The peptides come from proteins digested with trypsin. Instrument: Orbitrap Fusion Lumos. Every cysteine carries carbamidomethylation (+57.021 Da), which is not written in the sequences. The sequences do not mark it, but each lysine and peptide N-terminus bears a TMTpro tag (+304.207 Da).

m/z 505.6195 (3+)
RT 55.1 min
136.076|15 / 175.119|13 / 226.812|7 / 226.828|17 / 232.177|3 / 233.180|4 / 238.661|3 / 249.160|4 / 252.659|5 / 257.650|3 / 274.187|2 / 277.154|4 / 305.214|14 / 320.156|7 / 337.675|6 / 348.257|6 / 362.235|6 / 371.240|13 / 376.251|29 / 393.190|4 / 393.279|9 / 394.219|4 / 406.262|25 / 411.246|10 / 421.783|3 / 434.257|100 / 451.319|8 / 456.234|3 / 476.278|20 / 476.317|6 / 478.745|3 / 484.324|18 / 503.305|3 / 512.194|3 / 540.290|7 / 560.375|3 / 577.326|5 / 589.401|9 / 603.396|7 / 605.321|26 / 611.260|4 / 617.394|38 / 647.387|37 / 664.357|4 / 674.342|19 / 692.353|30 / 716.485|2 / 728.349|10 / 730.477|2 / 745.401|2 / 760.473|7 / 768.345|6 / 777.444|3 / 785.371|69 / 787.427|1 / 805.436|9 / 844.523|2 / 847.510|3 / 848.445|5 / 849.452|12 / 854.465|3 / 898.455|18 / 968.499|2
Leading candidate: AQIIGGMEHVR (almost certain)
Mods: only the fixed ones
Formula: C59[13C]7H112N18[15N]2O18S
Monoisotopic mass: 1513.8360 Da
Error: +0.5 ppm
Cleavages seen: 9 of 10
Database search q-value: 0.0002
Measured neutral mass: 1513.837 Da
Order taken from the database: Q2-I3
Labelled peaks: 175.119 y1; 274.187 y2; 305.214 whole tag; 348.257 a1; 376.251 b1; 393.190 y7^2; 394.219 y3-NH3; 411.246 y3; 476.317 a2; 540.290 y4; 589.401 a3; 617.394 b3; 728.349 y6; 730.477 b4; 768.345 y7-NH3; 785.371 y7; 844.523 b6; 898.455 y8